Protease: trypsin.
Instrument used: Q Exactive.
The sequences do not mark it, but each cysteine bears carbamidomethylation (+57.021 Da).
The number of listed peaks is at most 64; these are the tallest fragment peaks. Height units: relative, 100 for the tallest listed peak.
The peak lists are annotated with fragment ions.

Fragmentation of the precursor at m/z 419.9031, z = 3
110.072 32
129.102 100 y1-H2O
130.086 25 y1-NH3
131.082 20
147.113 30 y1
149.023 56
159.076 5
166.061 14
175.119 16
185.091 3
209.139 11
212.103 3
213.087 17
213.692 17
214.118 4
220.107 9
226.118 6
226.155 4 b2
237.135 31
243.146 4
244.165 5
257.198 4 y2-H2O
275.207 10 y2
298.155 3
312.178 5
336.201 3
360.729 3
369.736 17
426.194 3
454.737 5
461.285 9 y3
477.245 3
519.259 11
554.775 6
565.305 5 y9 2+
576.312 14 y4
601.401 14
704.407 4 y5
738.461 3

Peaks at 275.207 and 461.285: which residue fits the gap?
They sit 186.078 apart, and that matches tryptophan (W) (residue mass 186.079).

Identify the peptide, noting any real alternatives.
KPDVNKDWKK (99%)

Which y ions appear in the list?
y1, y2, y3, y4, y5 and y9.

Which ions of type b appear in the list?
b2.

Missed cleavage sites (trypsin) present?
2, located after K6 and K9.

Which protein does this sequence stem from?
ELMO domain-containing protein (DPMN_175949, A0A9D4E635), residues 334 to 343.